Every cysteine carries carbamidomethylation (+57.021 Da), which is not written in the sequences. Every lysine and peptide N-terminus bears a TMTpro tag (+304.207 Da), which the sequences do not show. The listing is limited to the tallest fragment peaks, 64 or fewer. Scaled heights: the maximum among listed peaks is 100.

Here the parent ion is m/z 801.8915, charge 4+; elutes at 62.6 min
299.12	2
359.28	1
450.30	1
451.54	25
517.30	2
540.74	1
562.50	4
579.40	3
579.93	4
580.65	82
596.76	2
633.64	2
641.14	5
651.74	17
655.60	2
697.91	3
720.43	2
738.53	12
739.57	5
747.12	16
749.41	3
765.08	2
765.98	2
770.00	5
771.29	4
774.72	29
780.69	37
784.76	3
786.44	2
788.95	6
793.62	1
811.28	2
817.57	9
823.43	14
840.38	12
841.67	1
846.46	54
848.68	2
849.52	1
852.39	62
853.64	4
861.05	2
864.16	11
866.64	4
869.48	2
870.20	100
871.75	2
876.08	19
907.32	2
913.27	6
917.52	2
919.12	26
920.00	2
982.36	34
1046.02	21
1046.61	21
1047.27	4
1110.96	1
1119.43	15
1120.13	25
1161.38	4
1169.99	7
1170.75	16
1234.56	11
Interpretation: SQSEEQSEASSEHLEQFTQSAEK, 99%
Modifications: only the fixed ones
Elemental formula: C121[13C]14H212N32[15N]4O53
Share of listed intensity explained: 29%
Source protein: Soluble lamin-associated protein of 75 kDa (Fam169a, Q5XG69)
Location: 604-626
Peak assignments: y1 (451.54) | y2 (580.65) | y3 (651.74) | y5 (866.64) | y12²⁺ (876.08) | b14²⁺ (917.52) | b15²⁺ (982.36) | b16²⁺ (1046.02) | y2-H2O (562.50) | b18-H2O²⁺ (1161.38) | a3 (579.40) | y4 or y17³⁺ (738.53)

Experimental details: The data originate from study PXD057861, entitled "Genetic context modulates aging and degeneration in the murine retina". This sample is of Mus musculus origin. The sample: material: retina; mixed conditions: nine mouse strains at 4, 12 and 18 months, both sexes, plus pooled carrier channel. Cleaved with trypsin. Setup: Orbitrap Eclipse, CID. Expect fragment mass errors of up to 0.5 m/z.